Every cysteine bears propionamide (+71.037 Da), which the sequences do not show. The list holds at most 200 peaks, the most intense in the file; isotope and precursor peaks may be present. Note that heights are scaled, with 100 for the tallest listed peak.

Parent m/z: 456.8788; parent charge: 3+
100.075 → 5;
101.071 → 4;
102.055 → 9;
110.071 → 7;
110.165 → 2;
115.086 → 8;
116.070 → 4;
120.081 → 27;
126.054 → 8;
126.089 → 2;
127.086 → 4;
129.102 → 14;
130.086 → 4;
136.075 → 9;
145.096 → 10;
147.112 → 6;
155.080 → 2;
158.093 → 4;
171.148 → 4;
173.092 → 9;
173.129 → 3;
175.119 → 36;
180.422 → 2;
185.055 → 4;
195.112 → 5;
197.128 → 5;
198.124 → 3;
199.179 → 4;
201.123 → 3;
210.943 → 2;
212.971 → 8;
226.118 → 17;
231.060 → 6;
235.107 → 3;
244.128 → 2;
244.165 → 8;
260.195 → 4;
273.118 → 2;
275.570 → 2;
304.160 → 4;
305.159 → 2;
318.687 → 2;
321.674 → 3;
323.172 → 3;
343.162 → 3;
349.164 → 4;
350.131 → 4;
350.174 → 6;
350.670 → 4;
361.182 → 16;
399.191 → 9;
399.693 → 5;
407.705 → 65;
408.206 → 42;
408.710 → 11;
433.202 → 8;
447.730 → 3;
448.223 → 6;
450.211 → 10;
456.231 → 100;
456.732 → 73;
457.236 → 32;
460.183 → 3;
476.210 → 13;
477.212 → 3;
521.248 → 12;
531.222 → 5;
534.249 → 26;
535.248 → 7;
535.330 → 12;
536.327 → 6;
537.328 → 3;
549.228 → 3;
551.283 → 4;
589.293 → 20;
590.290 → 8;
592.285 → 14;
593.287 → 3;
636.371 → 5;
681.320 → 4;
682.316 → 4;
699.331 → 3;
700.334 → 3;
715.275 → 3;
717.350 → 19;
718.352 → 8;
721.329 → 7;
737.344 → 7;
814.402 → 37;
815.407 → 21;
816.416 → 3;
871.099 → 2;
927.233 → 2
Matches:
* ATAM(+15.99)SAVEAATCR	0.99
Theoretical neutral mass: 1367.6173 Da | Error: -2.0 ppm | Backbone bonds with an ion: 10 of 12 | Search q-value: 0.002 | Species: Bos taurus | Neutral mass: 1367.615 Da
Assignments: y1 = 175.119 | y2 = 349.164 | y3 = 450.211 | y4 = 521.248 | y5 = 592.285 | y6 = 721.329 | y12+++ = 433.202 | b2 = 173.092 | b3 = 244.128 | b6 = 549.228 | y1-NH3 = 158.093 | b2-H2O = 155.080 | b3-H2O = 226.118 | b5-H2O = 460.183 | b6-H2O = 531.222 | a2 = 145.096 | Imm-E = 102.055 | y5 M+1 = 593.287

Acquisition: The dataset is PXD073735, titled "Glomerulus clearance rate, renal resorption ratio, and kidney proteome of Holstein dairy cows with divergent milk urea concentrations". Derived from Bos taurus. Experimental condition: strain: German Holstein; material: kidney cortex and medulla; medium: total mixed ration, 15% crude protein. For digestion, trypsin was used. Acquired on Q Exactive HF.